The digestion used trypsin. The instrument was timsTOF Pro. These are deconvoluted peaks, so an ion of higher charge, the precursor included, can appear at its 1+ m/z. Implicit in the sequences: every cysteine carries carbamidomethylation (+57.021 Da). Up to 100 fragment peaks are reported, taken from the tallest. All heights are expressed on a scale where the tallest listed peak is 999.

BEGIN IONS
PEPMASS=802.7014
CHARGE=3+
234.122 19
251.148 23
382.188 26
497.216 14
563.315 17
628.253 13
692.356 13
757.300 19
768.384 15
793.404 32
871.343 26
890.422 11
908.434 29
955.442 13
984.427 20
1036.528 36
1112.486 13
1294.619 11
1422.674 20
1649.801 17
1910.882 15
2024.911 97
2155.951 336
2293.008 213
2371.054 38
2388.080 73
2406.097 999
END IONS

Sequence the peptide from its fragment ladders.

With m/z 802.7014 and charge 3+, the precursor has a neutral mass of 2405.082 Da.

y series, C-terminal end first, starting from the mass of water plus a proton (19.018):
y ion 563.315: +544.297 = unidentified residues
y ion 692.356: +129.041 = E
y ion 793.404: +101.048 = T
y ion 908.434: +115.030 = D
y ion 1036.528: +128.094 = K
y ion 1294.619: +258.091 = tentatively E + E
y ion 1422.674: +128.055 = Q
y ion 1649.801: +227.127 = a mass that would fit A + R, or L/I + N, or Q + V
y ion 2024.911: +375.110 = unidentified residues
y ion 2155.951: +131.040 = M
y ion 2293.008: +137.057 = H
Subtracting the last y ion from MH+: 113.08 = L/I

b fragments, read from the N-terminus, starting with one proton (1.007):
b2 251.148: +250.141 = a mass that would fit H + L/I
b3 382.188: +131.040 = M
b4 497.216: +115.028 = D
b5 628.253: +131.037 = M
b6 757.300: +129.047 = E
b7 871.343: +114.043 = N
b8 984.427: +113.084 = L/I
b9 1112.486: +128.059 = Q

From these steps alone: LHMDMENLQ[258.091 Da]KDTE[544.297 Da]. Read L as L or I.

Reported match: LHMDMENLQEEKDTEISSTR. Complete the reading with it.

258.091 Da is EE, whose residues add up to 258.085.
544.297 Da is ISSTR, whose residues add up to 544.297.
The peptide's calculated mass is 2405.084 Da.

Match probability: 99%
Labelled peaks:
m/z 563.315: y5
m/z 692.356: y6 +E
m/z 793.404: y7 +T
m/z 908.434: y8 +D
m/z 1036.528: y9 +K
m/z 1294.619: y11 +EE
m/z 1422.674: y12 +Q
m/z 768.384: y13++ +L
m/z 1649.801: y14 +N
m/z 955.442: y16++ +ME
m/z 2024.911: y17 +D
m/z 2155.951: y18 +M
m/z 2293.008: y19 +H
m/z 251.148: b2 +LH
m/z 382.188: b3 +M
m/z 497.216: b4 +D
m/z 628.253: b5 +M
m/z 757.300: b6 +E
m/z 871.343: b7 +N
m/z 984.427: b8 +L
m/z 1112.486: b9 +Q
m/z 890.422: y8-H2O
m/z 2406.097: precursor